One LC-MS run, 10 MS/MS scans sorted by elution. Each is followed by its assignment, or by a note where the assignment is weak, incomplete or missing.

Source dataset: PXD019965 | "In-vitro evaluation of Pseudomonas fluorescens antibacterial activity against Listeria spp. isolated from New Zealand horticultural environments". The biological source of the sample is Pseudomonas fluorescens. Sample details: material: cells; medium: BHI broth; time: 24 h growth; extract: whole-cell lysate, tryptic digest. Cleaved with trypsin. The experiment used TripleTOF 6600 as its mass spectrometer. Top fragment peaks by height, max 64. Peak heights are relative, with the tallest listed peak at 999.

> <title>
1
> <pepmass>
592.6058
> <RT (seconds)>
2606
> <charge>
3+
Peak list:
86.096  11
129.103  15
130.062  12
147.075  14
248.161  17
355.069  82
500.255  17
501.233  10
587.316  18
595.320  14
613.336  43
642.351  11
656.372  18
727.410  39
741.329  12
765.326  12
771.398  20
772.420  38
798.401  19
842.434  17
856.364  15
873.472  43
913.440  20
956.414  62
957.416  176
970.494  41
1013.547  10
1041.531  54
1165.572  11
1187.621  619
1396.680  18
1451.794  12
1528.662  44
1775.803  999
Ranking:
- DSGKMWGTDGQLHDTK (good)
PTMs: none | Chemical formula: C74H114N22O27S | Theoretical neutral mass: 1774.7944 Da | Order not shown by the fragments: D1-T8, G10-Q11, H13-D14, T15-K16
Interpreted peaks:
| m/z | ion |
|---|---|
| 86.096 | L/I immonium |
| 129.103 | y1-H2O |
| 248.161 | y2 |
| 500.255 | y4 |
| 595.320 | y5-H2O |
| 613.336 | y5 |
| 798.401 | y7 |
| 913.440 | y8 |
| 1528.662 | b14 |
| 1775.803 | p |

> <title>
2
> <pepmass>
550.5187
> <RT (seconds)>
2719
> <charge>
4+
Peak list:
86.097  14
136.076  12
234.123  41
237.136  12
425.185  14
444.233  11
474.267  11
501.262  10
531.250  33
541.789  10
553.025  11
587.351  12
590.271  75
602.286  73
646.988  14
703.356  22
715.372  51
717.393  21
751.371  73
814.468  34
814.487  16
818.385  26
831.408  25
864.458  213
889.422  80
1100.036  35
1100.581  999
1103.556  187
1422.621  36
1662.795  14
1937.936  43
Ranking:
- NFYINTDNRDSAAGTAANKR (tentative)
Interpreted peaks:
| m/z | ion |
|---|---|
| 86.097 | L/I immonium |
| 136.076 | Y immonium |
| 234.123 | a2 |
| 425.185 | b3 |
| 717.393 | y7 |
| 831.408 | y16++ |
| 1100.036 | p++ |
| 1937.936 | y18 |

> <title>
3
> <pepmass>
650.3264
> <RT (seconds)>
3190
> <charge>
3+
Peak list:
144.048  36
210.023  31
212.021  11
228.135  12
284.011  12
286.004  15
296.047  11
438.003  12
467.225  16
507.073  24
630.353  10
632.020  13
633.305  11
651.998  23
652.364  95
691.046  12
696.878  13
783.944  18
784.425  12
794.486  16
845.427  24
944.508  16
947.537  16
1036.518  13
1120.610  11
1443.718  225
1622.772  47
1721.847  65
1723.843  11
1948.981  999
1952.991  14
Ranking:
- AGVVDDERVQAKVDEYR (good)
PTMs: none | Chemical formula: C82H133N25O30 | Theoretical neutral mass: 1947.9650 Da | Order not shown by the fragments: A1-V3, D5-D14, E15-R17
Interpreted peaks:
| m/z | ion |
|---|---|
| 228.135 | b3 |
| 467.225 | y3 |
| 1622.772 | y13 |
| 1721.847 | y14 |
| 1948.981 | p |

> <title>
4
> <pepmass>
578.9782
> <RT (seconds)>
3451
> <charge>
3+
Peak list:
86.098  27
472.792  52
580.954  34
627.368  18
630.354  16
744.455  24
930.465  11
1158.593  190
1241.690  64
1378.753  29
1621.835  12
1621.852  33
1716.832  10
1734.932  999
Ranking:
- IGGEHGIGRLDIVENR (good)
PTMs: none | Chemical formula: C73H123N25O24 | Theoretical neutral mass: 1733.9173 Da | Order not shown by the fragments: G2-E4, G6-D11, I12-R16
Interpreted peaks:
| m/z | ion |
|---|---|
| 86.098 | L/I immonium |
| 630.354 | y5 |
| 1241.690 | y11 |
| 1378.753 | y12 |
| 1621.835 | y15 |
| 1734.932 | p |

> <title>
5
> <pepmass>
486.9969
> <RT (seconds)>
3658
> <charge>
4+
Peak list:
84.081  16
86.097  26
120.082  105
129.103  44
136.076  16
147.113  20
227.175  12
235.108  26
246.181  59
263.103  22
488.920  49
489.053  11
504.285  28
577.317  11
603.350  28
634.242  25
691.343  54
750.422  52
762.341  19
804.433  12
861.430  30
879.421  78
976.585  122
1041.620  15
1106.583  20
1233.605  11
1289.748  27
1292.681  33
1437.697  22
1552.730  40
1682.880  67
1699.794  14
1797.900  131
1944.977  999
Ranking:
- FDFDKSVVKPNSYGDVK (good)
PTMs: none | Chemical formula: C89H133N21O28 | Theoretical neutral mass: 1943.9629 Da | Order not shown by the fragments: F3-K5, S6-V7, V8-K9, P10-D15
Interpreted peaks:
| m/z | ion |
|---|---|
| 84.081 | K-NH3 immonium |
| 120.082 | F immonium |
| 129.103 | y1-H2O |
| 136.076 | Y immonium |
| 147.113 | y1 |
| 235.108 | a2 |
| 246.181 | y2 |
| 263.103 | b2 |
| 634.242 | internal PNSYGD |
| 879.421 | y8 |
| 1106.583 | y10 |
| 1292.681 | y12 |
| 1682.880 | y15 |
| 1699.794 | b15 |
| 1797.900 | y16 |
| 1944.977 | p |

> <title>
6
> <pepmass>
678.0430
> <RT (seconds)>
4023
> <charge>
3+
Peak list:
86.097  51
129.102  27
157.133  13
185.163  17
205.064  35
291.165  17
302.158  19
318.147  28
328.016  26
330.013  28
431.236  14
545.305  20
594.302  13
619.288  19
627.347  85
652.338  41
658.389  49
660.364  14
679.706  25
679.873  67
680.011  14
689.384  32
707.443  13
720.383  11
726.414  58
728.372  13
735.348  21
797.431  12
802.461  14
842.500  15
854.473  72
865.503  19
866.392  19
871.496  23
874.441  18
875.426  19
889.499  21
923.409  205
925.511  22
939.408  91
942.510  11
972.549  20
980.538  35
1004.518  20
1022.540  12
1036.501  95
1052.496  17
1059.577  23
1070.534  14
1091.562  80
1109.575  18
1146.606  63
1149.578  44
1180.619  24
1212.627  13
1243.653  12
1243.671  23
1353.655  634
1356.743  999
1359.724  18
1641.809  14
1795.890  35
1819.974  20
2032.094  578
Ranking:
- LVLKEGTTVSDSLDELKGK (good)
PTMs: none | Chemical formula: C88H154N22O32 | Theoretical neutral mass: 2031.1100 Da | Order not shown by the fragments: L1-V2, L3-T8, D14-K19
Interpreted peaks:
| m/z | ion |
|---|---|
| 86.097 | L/I immonium |
| 129.102 | y1-H2O |
| 185.163 | a2 |
| 689.384 | y6 |
| 802.461 | y7 |
| 842.500 | b8 |
| 871.496 | y8-H2O |
| 889.499 | y8 |
| 1004.518 | y9 |
| 1091.562 | y10 |
| 1212.627 | b12-H2O |
| 1819.974 | y17 |
Probable second peptide in the scan: LRDLEVQAEDGTFAKLTK, charge 3, m/z 678.70; its peaks: b5 627.347, y6 707.443, b6 726.414, b7 854.473, b8 925.511, y9 980.538, y11 1180.619

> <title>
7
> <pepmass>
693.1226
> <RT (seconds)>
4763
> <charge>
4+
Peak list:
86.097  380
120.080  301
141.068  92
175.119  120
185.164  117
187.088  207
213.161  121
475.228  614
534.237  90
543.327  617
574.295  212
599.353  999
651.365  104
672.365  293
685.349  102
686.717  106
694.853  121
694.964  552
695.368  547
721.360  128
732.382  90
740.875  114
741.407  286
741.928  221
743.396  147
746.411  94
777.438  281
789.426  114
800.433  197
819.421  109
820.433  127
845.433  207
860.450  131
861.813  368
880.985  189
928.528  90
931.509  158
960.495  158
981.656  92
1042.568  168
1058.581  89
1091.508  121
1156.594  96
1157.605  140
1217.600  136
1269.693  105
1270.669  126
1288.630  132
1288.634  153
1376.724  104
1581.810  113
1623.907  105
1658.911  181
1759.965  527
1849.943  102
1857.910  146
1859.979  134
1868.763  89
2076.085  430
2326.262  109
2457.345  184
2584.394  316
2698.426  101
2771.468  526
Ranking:
- ADGSIIRFDGNAAVLLNNKQEPIGTR (firm)
PTMs: none | Chemical formula: C119H197N37O39 | Theoretical neutral mass: 2768.4569 Da | Order not shown by the fragments: G3-I5, I6-F8, D9-N11, V14-L15, P22-T25
Interpreted peaks:
| m/z | ion |
|---|---|
| 86.097 | L/I immonium |
| 120.080 | F immonium |
| 175.119 | y1 |
| 543.327 | y5 |
| 672.365 | y6 |
| 685.349 | b14-H2O++ |
| 800.433 | y7 |
| 860.450 | b8 |
| 861.813 | y24+++ |
| 928.528 | y8 |
| 1042.568 | y9 |
| 1156.594 | y10 |
| 1217.600 | b12 |
| 1269.693 | y11 |
| 1288.630 | b13 |
| 1623.907 | y15 |
| 2326.262 | y21 |
| 2698.426 | y25 |

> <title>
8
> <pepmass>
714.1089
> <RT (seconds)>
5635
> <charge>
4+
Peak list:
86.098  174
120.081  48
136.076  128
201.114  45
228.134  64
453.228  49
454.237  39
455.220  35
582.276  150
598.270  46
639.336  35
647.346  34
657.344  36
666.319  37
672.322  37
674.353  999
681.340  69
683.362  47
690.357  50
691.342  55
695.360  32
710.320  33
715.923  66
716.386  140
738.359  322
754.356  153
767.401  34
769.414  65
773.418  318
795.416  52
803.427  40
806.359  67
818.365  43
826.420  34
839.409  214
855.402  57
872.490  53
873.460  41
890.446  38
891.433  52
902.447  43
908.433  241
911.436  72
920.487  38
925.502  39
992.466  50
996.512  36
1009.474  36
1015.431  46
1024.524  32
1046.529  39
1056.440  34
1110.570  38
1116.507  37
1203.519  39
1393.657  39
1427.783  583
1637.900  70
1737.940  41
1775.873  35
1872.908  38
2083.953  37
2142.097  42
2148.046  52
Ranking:
- VQDPLEIVGLRDTTVTTC(+57.02)TGVEM(+15.99)FR (good)
PTMs: carbamidomethylation on C18 and oxidation on M23 | Chemical formula: C121H201N33O42S2 | Theoretical neutral mass: 2852.4048 Da | Order not shown by the fragments: V1-Q2, D3-I7, V8-T14, V15-T16, G20-V21, E22-R25
Interpreted peaks:
| m/z | ion |
|---|---|
| 86.098 | L/I immonium |
| 120.081 | F immonium |
| 228.134 | b2 |
| 598.270 | y4 |
| 690.357 | y6-CH4SO |
| 754.356 | y6 |
| 769.414 | b14++ |
| 795.416 | b7 |
| 855.402 | y7 |
| 1015.431 | y8 |
| 1737.940 | b16 |

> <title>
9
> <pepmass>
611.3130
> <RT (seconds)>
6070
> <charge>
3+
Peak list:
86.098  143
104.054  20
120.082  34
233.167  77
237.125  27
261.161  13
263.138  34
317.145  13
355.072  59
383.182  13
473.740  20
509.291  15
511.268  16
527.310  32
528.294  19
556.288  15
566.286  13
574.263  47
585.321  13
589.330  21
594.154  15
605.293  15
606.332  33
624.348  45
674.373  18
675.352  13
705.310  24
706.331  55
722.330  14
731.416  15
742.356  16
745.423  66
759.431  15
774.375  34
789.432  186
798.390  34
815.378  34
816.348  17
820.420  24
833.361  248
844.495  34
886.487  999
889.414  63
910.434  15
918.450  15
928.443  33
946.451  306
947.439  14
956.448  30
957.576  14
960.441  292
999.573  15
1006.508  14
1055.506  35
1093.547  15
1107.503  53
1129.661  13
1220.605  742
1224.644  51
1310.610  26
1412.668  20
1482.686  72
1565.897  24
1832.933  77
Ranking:
- MGGVTAGMQLPPGMKLPF (good)
PTMs: none | Chemical formula: C82H134N20O21S3 | Theoretical neutral mass: 1830.9195 Da | Order not shown by the fragments: M1-G7, P12-L16, P17-F18
Interpreted peaks:
| m/z | ion |
|---|---|
| 86.098 | L/I immonium |
| 104.054 | M immonium |
| 120.082 | F immonium |
| 263.138 | y2 |
| 511.268 | internal PPGMK |
| 574.263 | b7 |
| 675.352 | y6-NH3 |
| 705.310 | b8 |
| 789.432 | y7 |
| 816.348 | b9-NH3 |
| 833.361 | b9 |
| 886.487 | y8 |
| 918.450 | a10 |
| 928.443 | b10-H2O |
| 946.451 | b10 |
| 999.573 | y9 |
| 1310.610 | b14-H2O |

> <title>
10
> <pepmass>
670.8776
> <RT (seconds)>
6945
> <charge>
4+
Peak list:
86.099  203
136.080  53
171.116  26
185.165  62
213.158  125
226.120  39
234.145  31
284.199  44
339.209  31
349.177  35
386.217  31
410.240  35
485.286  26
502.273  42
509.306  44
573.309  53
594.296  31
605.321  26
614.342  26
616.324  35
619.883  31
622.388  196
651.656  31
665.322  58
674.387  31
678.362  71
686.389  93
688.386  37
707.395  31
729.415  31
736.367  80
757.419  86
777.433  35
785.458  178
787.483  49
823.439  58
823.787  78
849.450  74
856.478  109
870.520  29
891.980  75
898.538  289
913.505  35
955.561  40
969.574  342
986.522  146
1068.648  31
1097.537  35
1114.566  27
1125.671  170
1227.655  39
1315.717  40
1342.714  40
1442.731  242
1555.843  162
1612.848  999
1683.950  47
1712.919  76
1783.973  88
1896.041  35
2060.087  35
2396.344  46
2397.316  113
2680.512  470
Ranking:
- IVAPQLYIAVGISGAIQHLAGMKDSK (firm)
PTMs: none | Chemical formula: C121H202N32O34S | Theoretical neutral mass: 2679.4782 Da | Order not shown by the fragments: I1-V2, P4-Q5, G14-A15, G21-K23, S25-K26
Interpreted peaks:
| m/z | ion |
|---|---|
| 86.099 | L/I immonium |
| 185.165 | a2 |
| 213.158 | b2 |
| 226.120 | internal PQ |
| 234.145 | y2 |
| 284.199 | b3 |
| 349.177 | y3 |
| 410.240 | internal APQL |
| 509.306 | b5 |
| 605.321 | y11-H2O++ |
| 622.388 | b6 |
| 665.322 | y6 |
| 678.362 | y13++ |
| 686.389 | internal PQLYIA |
| 736.367 | y7 |
| 785.458 | b7 |
| 823.439 | y24+++ |
| 849.450 | y8 |
| 856.478 | y17++ |
| 891.980 | y18++ |
| 898.538 | b8 |
| 969.574 | b9 |
| 986.522 | y9 |
| 1068.648 | b10 |
| 1097.537 | y10-NH3 |
| 1114.566 | y10 |
| 1125.671 | b11 |
| 1227.655 | y11 |
| 1442.731 | y14 |
| 1555.843 | y15 |
| 1612.848 | y16 |
| 1896.041 | y19 |
| 2397.316 | y23 |